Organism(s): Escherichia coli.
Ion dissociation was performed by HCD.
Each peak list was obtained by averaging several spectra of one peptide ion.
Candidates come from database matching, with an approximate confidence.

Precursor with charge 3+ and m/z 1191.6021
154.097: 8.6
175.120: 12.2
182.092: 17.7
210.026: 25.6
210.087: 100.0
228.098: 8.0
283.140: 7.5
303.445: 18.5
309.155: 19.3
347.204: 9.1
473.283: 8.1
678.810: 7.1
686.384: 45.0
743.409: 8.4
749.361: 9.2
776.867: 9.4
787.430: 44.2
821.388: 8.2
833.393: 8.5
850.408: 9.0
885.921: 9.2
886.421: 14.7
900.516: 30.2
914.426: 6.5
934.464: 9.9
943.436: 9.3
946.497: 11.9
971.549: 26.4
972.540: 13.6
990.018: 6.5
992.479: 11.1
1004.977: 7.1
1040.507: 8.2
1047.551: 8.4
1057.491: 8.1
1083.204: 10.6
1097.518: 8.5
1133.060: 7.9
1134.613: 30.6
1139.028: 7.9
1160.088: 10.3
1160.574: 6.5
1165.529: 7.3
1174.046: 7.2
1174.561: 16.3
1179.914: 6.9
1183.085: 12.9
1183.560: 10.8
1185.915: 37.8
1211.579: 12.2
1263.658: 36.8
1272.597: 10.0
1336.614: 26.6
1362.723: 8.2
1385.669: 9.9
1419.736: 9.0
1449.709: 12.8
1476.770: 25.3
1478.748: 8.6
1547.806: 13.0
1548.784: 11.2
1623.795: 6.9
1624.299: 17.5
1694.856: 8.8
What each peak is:
* 686.384 = y7
* 1185.915 = precursor-NH3+++
* 1336.614 = y14
* 1449.709 = y15
* 175.120 = y1
* 1272.597 = y14-CH4SO
* 743.409 = y8
* 473.283 = y4
* 1165.529 = y12
Top candidate: TQHTVGAQNIRTMAM(ox)IQLLLGNM(ox)GM(ox)AGGGVNALR [35%]; alternatively TQHTVGAQNIRTM(ox)AMIQLLLGNM(ox)GM(ox)AGGGVNALR [25%]; alternatively other [40%]
Positional isomers that this scan does not fully resolve.